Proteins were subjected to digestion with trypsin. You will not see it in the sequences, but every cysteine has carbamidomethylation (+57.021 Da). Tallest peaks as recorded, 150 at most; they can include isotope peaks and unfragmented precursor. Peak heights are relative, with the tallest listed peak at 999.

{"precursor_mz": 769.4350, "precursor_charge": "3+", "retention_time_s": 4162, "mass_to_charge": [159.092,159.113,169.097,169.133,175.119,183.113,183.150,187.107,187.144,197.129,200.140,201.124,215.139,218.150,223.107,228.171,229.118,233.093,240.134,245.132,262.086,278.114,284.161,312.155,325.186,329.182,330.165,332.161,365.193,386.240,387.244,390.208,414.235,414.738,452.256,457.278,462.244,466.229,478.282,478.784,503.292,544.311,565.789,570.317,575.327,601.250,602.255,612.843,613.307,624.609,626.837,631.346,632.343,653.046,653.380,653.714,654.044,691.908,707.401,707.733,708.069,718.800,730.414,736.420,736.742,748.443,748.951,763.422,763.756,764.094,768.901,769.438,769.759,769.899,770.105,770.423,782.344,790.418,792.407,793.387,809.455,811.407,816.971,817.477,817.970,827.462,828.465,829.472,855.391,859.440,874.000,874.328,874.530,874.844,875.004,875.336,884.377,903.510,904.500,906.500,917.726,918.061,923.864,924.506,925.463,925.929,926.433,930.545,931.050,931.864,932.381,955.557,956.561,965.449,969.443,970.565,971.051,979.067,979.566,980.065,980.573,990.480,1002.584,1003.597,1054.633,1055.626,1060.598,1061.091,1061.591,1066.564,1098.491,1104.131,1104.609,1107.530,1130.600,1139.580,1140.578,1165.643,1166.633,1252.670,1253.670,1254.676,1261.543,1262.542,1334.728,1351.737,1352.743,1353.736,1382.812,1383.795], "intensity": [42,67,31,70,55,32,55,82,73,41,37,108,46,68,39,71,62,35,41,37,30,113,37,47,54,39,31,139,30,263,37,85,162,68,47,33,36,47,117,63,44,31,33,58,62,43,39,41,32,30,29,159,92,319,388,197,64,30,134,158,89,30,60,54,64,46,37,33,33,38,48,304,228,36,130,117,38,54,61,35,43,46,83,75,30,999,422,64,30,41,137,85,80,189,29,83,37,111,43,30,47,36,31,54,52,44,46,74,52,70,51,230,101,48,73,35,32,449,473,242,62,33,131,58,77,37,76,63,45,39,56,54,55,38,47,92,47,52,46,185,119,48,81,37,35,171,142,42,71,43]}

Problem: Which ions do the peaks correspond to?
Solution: {"159.11": "a(2)", "169.10": "b(2)-H2O", "169.13": "internal PV-CO", "187.11": "b(2)", "187.14": "internal IT-CO", "197.13": "internal PV", "200.14": "y(2)-H2O", "201.12": "y(2)-NH3", "215.14": "internal IT", "218.15": "y(2)", "228.17": "internal VK", "240.13": "internal APA", "284.16": "internal PVS", "325.19": "internal PIN", "329.18": "internal ITN", "332.16": "b(3)-H2O", "365.19": "internal INH", "386.24": "y(4)", "387.24": "y(4) isotope", "414.24": "y(9)^2", "414.74": "y(9)^2 isotope", "457.28": "y(5)", "462.24": "internal PINH", "478.28": "y(10)^2", "478.78": "y(10)^2 isotope", "544.31": "y(6)", "575.33": "internal PINHI", "626.84": "b(11)^2", "631.35": "y(7)", "653.05": "y(19)^3", "653.38": "y(19)^3 isotope", "653.71": "y(19)^3 2nd isotope", "654.04": "y(19)^3 3rd isotope", "691.91": "y(14)^2", "707.40": "y(20)^3", "707.73": "y(20)^3 isotope", "708.07": "y(20)^3 2nd isotope", "730.41": "y(8)", "748.44": "y(15)^2", "748.95": "y(15)^2 isotope", "763.42": "prec-H2O^3", "763.76": "prec-H2O^3 isotope", "764.09": "prec-H2O^3 2nd isotope", "769.44": "prec^3", "793.39": "b(7)-H2O", "809.46": "y(9)-H2O", "811.41": "b(7)", "816.97": "y(16)^2", "817.48": "y(16)^2 isotope", "827.46": "y(9)", "828.47": "y(9) isotope", "829.47": "y(9) 2nd isotope", "874.00": "y(17)^2", "906.50": "b(8)-H2O", "924.51": "b(8)", "930.55": "y(18)^2", "931.05": "y(18)^2 isotope", "955.56": "y(10)", "956.56": "y(10) isotope", "970.57": "y(19)-NH3^2", "979.07": "y(19)^2", "979.57": "y(19)^2 isotope", "980.07": "y(19)^2 2nd isotope", "980.57": "y(19)^2 3rd isotope", "1054.63": "y(11)", "1060.60": "y(20)^2", "1061.09": "y(20)^2 isotope", "1061.59": "y(20)^2 2nd isotope", "1104.13": "y(21)^2", "1139.58": "b(10)", "1140.58": "b(10) isotope", "1252.67": "b(11)", "1253.67": "b(11) isotope", "1254.68": "b(11) 2nd isotope", "1334.73": "b(12)-NH3", "1351.74": "b(12)", "1352.74": "b(12) isotope", "1353.74": "b(12) 2nd isotope", "1382.81": "y(14)"}

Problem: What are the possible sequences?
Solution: VSYPINHITNIVKPVSSAPAAK
Confidence: firm, 99%